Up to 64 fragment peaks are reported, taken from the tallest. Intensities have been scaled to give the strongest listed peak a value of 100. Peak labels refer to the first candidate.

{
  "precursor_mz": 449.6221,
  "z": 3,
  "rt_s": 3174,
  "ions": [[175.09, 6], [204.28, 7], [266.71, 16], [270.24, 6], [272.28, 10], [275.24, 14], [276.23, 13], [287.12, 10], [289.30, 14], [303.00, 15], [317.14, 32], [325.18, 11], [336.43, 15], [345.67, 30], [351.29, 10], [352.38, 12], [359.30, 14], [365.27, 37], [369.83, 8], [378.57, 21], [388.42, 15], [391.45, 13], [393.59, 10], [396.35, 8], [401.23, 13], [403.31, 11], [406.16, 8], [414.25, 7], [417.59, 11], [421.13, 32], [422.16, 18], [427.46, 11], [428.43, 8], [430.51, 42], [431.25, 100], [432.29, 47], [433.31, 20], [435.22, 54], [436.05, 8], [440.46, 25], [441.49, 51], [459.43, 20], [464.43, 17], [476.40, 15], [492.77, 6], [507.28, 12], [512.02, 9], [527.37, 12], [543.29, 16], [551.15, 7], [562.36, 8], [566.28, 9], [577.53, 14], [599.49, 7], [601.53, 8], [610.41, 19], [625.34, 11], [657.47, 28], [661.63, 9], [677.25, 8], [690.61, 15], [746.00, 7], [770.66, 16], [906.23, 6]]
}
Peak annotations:
y2 +GK	204.28
y3 +I	317.14
y4 +L	430.51
y5 +I	543.29
y6 +N	657.47
y7 +L	770.66
b3 +VHQ	365.27
b4 +V	464.43
b5 +L	577.53
b5++	289.30
b6 +L	690.61
b6++	345.67
b8++ +NI	459.43
Best match: VHQVLLNILIGK
Conf.: 0.99
Theoretical neutral mass: 1345.8446 Da; Precursor error: -0.1 ppm; Bonds covered: 8 of 11; Residues whose order the peaks leave open: V1-Q3, G11-K12

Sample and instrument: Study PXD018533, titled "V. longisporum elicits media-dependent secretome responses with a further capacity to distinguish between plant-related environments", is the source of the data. Species of origin: Verticillium longisporum. Experimental condition: strain: Vl43; material: culture supernatant (exoproteome); medium: simulated xylem medium; time: 4 days in test medium after 4 days pre-culture. Enzymatic digestion was performed using trypsin. The instrument in this experiment was LTQ Orbitrap Velos; ions were fragmented by CID. MS2 resolution: low (0.5 m/z tolerance).